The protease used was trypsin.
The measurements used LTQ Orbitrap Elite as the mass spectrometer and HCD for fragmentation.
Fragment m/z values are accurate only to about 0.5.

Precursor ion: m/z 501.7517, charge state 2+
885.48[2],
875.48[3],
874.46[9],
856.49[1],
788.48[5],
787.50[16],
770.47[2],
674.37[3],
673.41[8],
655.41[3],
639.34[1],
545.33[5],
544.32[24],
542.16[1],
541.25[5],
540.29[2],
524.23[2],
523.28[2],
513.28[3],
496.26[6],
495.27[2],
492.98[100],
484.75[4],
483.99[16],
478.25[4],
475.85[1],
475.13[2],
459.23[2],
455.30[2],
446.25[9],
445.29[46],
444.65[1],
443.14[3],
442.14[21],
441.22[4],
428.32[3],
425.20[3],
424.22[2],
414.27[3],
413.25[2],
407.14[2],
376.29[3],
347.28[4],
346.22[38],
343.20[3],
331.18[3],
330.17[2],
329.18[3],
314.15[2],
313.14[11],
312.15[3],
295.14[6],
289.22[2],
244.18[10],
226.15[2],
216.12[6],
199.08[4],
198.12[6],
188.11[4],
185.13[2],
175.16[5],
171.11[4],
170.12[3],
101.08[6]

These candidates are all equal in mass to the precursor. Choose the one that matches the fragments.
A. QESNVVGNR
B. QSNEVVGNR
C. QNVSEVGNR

Answer: B, QSNEVVGNR.

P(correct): 0.99
Identified fragments: {"y1": 175.16, "y2": 289.22, "y3": 346.22, "y4": 445.29, "y5": 544.32, "y6": 673.41, "y7": 787.50, "y8": 874.46, "b2": 216.12, "b4": 459.23, "y3-NH3": 329.18, "y4-NH3": 428.32, "y6-H2O": 655.41, "y8-H2O": 856.49, "b2-H2O": 198.12, "b3-H2O": 312.15, "b3-NH3": 313.14, "b4-H2O": 441.22, "b4-NH3": 442.14, "b5-H2O": 540.29, "b5-NH3": 541.25, "b6-H2O": 639.34, "a1": 101.08, "a2": 188.11, "prec-H2O^2": 492.98, "b4-NH3 iso1": 443.14, "y4 iso1": 446.25, "b5-NH3 iso1": 542.16, "y5 iso1": 545.33, "y6 iso1": 674.37, "y7 iso1": 788.48, "y8 iso1": 875.48}